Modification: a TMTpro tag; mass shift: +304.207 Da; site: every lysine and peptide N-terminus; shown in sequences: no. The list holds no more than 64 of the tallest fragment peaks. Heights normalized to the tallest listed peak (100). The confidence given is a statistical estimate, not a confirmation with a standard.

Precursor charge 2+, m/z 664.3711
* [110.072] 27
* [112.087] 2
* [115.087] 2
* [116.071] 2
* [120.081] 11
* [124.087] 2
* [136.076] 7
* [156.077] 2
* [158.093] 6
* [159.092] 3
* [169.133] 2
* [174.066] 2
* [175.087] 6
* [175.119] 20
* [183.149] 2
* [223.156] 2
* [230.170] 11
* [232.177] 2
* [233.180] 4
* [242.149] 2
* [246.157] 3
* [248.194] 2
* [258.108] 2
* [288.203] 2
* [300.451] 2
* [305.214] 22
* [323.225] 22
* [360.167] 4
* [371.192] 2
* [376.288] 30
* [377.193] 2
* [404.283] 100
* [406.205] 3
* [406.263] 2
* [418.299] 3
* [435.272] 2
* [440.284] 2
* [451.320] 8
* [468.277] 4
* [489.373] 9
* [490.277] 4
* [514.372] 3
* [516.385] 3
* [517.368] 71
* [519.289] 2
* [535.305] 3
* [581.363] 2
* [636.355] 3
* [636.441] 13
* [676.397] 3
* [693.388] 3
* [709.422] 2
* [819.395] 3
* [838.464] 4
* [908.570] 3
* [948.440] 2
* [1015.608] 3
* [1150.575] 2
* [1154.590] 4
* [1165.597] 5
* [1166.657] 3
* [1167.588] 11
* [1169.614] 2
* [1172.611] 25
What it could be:
1. YIQELW[Oxidation]R - weak, 40%
Precursor neutral mass: 1326.728 Da
Matched peaks: y(1) at 175.119; y(2) at 377.193; y(3) at 490.277; b(1) at 468.277; b(2) at 581.363; b(3) at 709.422; b(4) at 838.464; y(1)-NH3 at 158.093; y(2)-NH3 at 360.167; a(1) at 440.284; imm R-NH3 at 112.087; imm Y at 136.076; imm W at 159.092; tag ion at 305.214

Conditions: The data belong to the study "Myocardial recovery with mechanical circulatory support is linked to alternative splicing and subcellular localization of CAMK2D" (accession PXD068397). Taxonomy: Homo sapiens. The enzyme used for digestion was trypsin. The peptides were measured on Q Exactive HF-X. Processing: isotope clusters collapsed and converted to charge 1; other peaks left as measured.